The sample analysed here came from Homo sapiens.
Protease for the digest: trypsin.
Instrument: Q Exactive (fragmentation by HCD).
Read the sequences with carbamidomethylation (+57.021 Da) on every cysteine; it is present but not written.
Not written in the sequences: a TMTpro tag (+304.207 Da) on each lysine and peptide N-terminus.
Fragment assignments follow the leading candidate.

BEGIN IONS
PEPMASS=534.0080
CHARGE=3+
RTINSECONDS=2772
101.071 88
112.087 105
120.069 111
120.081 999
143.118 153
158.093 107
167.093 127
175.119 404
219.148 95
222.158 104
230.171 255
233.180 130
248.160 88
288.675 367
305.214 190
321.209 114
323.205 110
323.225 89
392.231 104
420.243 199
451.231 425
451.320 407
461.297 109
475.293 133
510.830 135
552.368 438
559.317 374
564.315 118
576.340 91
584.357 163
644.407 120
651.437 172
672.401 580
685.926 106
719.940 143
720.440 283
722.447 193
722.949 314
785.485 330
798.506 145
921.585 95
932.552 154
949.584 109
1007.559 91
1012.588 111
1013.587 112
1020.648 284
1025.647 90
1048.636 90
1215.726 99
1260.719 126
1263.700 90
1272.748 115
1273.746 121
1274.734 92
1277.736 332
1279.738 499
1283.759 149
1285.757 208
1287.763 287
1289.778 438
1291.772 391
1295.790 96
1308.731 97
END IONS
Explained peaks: 451.320 y1; 552.368 y2; 651.437 y3; 798.506 y4; 420.243 b1; 576.340 b2; 288.675 b2^2; 949.584 b5; 475.293 b5^2; 559.317 b2-NH3; 672.401 b3-NH3; 785.485 b4-NH3; 932.552 b5-NH3; 921.585 a5; 112.087 imm(R-NH3); 120.081 imm(F); 305.214 whole tag
Plausible peptides:
1) DRIIFVTK (firm)
Monoisotopic mass: 1599.0005 Da
Precursor error: +1.0 ppm
Intensity explained: 38%
Cleavages seen: 6 of 7
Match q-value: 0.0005
Taxon: Homo sapiens
Precursor neutral mass: 1599.002 Da
Order not fixed by the main ion series: none